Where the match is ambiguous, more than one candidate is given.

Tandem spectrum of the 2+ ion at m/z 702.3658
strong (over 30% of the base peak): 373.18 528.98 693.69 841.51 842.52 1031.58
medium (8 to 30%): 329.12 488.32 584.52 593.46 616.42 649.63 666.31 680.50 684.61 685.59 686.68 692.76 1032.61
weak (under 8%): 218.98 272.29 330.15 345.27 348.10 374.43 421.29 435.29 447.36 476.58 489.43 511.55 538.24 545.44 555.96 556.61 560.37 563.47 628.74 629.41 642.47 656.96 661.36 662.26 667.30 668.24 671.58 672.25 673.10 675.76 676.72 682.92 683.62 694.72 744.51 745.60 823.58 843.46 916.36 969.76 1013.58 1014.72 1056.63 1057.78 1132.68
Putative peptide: FAESQPKKDTPR
Confidence: secure
Runners-up: none found
PTMs: none | Formula: C61H98N18O20 | Backbone bonds with an ion: 9 of 11 | Organism: Mus musculus | Neutral mass: 1402.717 Da | Residues whose order the peaks leave open: F1-A2, P11-R12
Identified fragments: 272.29 y2; 373.18 y3; 488.32 y4; 616.42 y5; 744.51 y6; 841.51 y7; 421.29 y7²⁺; 1056.63 y9; 528.98 y9²⁺; 593.46 y10²⁺; 348.10 b3; 435.29 b4; 1031.58 b9; 1132.68 b10; 823.58 y7-H2O; 584.52 y10-H2O²⁺; 1013.58 b9-H2O; 693.69 p-H2O²⁺; 489.43 y4 13C; 842.52 y7 13C; 1032.61 b9 13C; 1057.78 y9 13C

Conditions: The biological source of the sample is Mus musculus. Experimental condition: strain: Neuro2A; material: cells; extract: FLAG immunoprecipitate. Peptides were generated by digestion with trypsin. The mass spectrometer used for acquisition was LTQ Orbitrap. The fragment scans are low resolution (about ±0.5 m/z).